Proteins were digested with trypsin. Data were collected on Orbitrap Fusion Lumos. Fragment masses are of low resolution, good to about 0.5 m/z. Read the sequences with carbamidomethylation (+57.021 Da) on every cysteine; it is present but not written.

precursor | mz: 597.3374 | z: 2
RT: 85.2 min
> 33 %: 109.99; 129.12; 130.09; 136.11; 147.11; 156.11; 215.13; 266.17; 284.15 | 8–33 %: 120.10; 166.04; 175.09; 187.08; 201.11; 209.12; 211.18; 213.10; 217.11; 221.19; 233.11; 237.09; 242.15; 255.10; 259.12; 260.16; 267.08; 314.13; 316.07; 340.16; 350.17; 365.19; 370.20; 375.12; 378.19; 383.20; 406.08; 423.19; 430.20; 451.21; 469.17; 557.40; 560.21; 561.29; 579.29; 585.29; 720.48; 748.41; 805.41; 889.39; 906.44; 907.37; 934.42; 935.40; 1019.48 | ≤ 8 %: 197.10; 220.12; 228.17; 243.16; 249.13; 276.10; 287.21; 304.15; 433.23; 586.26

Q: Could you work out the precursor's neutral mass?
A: From (m/z − 1.00728) × 2 we get 1192.660 Da.

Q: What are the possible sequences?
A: RFAPLYGELK 99%

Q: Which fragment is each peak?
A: 147.11 = y1; 260.16 = y2; 304.15 = b2; 375.12 = b3; 585.29 = b5; 748.41 = b6; 805.41 = b7; 934.42 = b8; 242.15 = y2-H2O; 287.21 = b2-NH3; 129.12 = a1; 276.10 = a2; 906.44 = a8; 1019.48 = y9-H2O or a9; 120.10 = F immonium; 136.11 = Y immonium; 586.26 = b5 isotope; 935.40 = b8 isotope